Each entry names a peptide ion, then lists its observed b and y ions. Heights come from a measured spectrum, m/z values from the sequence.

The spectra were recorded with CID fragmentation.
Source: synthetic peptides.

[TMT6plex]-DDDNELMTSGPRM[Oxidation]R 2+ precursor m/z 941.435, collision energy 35
[345.197,11][b1] [460.224,44][b2]
[575.308,78][y4] [654.313,22][y11²⁺]
[711.827,33][y12²⁺] [769.340,100][y13²⁺]
[818.337,22][b5] [854.379,11][b13²⁺]
[1307.620,44][y11] [1422.646,22][y12]

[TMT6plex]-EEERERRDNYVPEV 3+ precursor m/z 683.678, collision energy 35
[247.129,3][y2] [344.182,50][y3]
[359.213,12][b1] [387.203,8][b4²⁺]
[443.250,12][y4] [451.724,18][b5²⁺]
[488.255,43][b2] [496.246,3][y8²⁺]
[529.775,12][b6²⁺] [574.296,18][y9²⁺]
[607.826,38][b7²⁺] [617.298,33][b3]
[638.818,100][y10²⁺] [665.339,95][b8²⁺]
[716.868,28][y11²⁺] [720.356,5][y6]
[722.361,10][b9²⁺] [773.399,35][b4]
[781.390,40][y12²⁺] [803.892,12][b10²⁺]
[835.383,8][y7] [845.911,25][y13²⁺]
[853.426,45][b11²⁺] [901.953,3][b12²⁺]
[902.442,12][b5] [966.474,12][b13²⁺]
[991.484,8][y8] [1058.543,5][b6]
[1147.585,5][y9]

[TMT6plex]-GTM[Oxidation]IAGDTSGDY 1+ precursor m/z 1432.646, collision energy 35
[535.275,5][b3] [648.359,9][b4]
[719.396,14][b5] [776.417,4][b6]
[785.295,2][y8] [891.444,68][b7]
[898.379,1][y9] [992.492,10][b8]
[1045.414,1][y10] [1079.524,11][b9]
[1136.546,7][b10] [1251.572,100][b11]

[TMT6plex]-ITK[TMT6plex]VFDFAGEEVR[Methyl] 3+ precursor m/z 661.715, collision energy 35
[189.135,1][y1] [288.203,22][y2]
[343.254,4][b1] [401.284,8][b3²⁺]
[417.246,4][y3] [444.302,1][b2]
[450.818,12][b4²⁺] [524.352,10][b5²⁺]
[546.288,2][y4] [581.865,80][b6²⁺]
[603.310,4][y5] [655.400,6][b7²⁺]
[674.347,4][y6] [690.918,14][b8²⁺]
[719.429,9][b9²⁺] [770.422,7][y11²⁺]
[783.950,34][b10²⁺] [821.415,58][y7]
[848.472,100][b11²⁺] [898.006,8][b12²⁺]
[936.442,6][y8] [1083.510,4][y9]
[1162.724,1][b6] [1182.579,2][y10]

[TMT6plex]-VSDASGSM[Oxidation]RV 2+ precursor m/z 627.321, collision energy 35
[329.239,7][b1] [416.271,3][b2]
[508.255,5][y4] [531.298,100][b3]
[565.276,6][y5] [568.782,15][b9²⁺]
[602.335,6][b4] [652.308,1][y6]
[689.367,4][b5] [723.345,67][y7]
[746.388,3][b6] [833.420,4][b7]
[838.372,3][y8] [925.404,12][y9]
[980.456,2][b8]

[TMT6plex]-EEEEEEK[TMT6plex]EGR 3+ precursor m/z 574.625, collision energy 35
[175.119,3][y1] [232.140,20][y2]
[359.213,11][b1] [361.183,2][y3]
[424.245,15][y5²⁺] [488.255,28][b2]
[553.288,55][y7²⁺] [617.298,16][b3]
[617.809,8][y8²⁺] [681.345,15][b7²⁺]
[682.331,10][y9²⁺] [718.441,2][y4]
[746.341,100][b4] [774.378,25][b9²⁺]
[875.383,8][b5] [1004.426,4][b6]

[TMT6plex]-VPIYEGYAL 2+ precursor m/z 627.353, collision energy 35
[203.139,25][y2] [329.239,12][b1]
[539.375,25][b3] [552.266,37][y5]
[702.439,37][b4] [715.330,25][y6]
[831.481,25][b5] [888.503,100][b6]
[925.467,25][y8] [1051.566,87][b7]

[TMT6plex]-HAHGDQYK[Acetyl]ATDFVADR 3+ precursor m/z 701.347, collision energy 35
[230.629,3][y4²⁺] [288.166,4][b3²⁺]
[290.146,2][y2] [316.677,3][b4²⁺]
[361.183,6][y3] [361.677,1][y6²⁺]
[367.229,5][b1] [374.190,22][b5²⁺]
[438.266,32][b2] [460.251,6][y4]
[519.751,11][b7²⁺] [532.772,3][y9²⁺]
[575.325,17][b3] [604.804,100][b8²⁺]
[607.320,26][y5] [614.304,6][y10²⁺]
[632.347,4][b4] [640.323,45][b9²⁺]
[678.333,6][y11²⁺] [690.847,6][b10²⁺]
[722.347,16][y6] [747.374,17][b5]
[748.360,39][b11²⁺] [764.357,4][y13²⁺]
[821.894,14][b12²⁺] [823.394,44][y7]
[832.887,5][y14²⁺] [868.405,2][y15²⁺]
[871.428,13][b13²⁺] [875.432,9][b6]
[894.432,57][y8] [906.947,1][b14²⁺]
[964.460,12][b15²⁺] [1038.495,8][b7]
[1064.537,23][y9] [1227.600,6][y10]
[1355.659,2][y11]

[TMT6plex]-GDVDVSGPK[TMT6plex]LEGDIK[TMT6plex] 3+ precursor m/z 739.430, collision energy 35
[287.192,1][b1] [376.276,9][y1]
[402.219,18][b2] [489.360,52][y2]
[501.287,4][b3] [604.387,2][y3]
[616.314,53][b4] [657.377,16][b9²⁺]
[661.408,15][y4] [679.426,7][y8²⁺]
[707.937,13][y9²⁺] [713.919,8][b10²⁺]
[715.382,8][b5] [751.453,11][y10²⁺]
[778.440,15][b11²⁺] [790.451,9][y5]
[800.987,77][y11²⁺] [802.414,17][b6]
[806.951,3][b12²⁺] [858.501,4][y12²⁺]
[859.436,10][b7] [864.464,100][b13²⁺]
[903.535,7][y6] [908.035,24][y13²⁺]
[921.006,7][b14²⁺] [956.489,2][b8]
[965.549,2][y14²⁺] [1260.793,1][y7]

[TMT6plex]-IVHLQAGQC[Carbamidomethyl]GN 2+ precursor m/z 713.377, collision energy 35
[343.254,9][b1] [350.113,10][y3]
[410.766,6][b5²⁺] [442.323,15][b2]
[446.284,7][b6²⁺] [474.795,13][b7²⁺]
[478.171,6][y4] [492.719,4][y9²⁺]
[535.193,10][y5] [538.824,29][b8²⁺]
[542.254,12][y10²⁺] [579.382,22][b3]
[606.230,19][y6] [618.840,19][b9²⁺]
[647.350,100][b10²⁺] [692.466,84][b4]
[734.289,6][y7] [820.524,31][b5]
[847.373,7][y8] [891.561,25][b6]
[948.583,10][b7] [984.432,6][y9]
[1076.641,13][b8] [1083.500,4][y10]

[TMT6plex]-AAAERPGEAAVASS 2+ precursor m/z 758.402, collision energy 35
[301.207,7][b1] [372.244,5][b2]
[441.753,3][b7²⁺] [443.282,6][b3]
[506.275,23][b8²⁺] [541.793,9][b9²⁺]
[572.324,14][b4] [572.783,2][y12²⁺]
[577.312,35][b10²⁺] [608.302,1][y13²⁺]
[626.846,56][b11²⁺] [634.304,2][y7]
[662.365,100][b12²⁺] [691.326,13][y8]
[705.881,79][b13²⁺] [728.425,25][b5]
[788.378,7][y9] [825.478,1][b6]
[882.500,2][b7] [944.480,13][y10]
[1011.542,3][b8] [1073.522,6][y11]
[1082.579,3][b9] [1144.559,8][y12]
[1153.616,8][b10] [1215.596,16][y13]
[1252.685,7][b11] [1323.722,4][b12]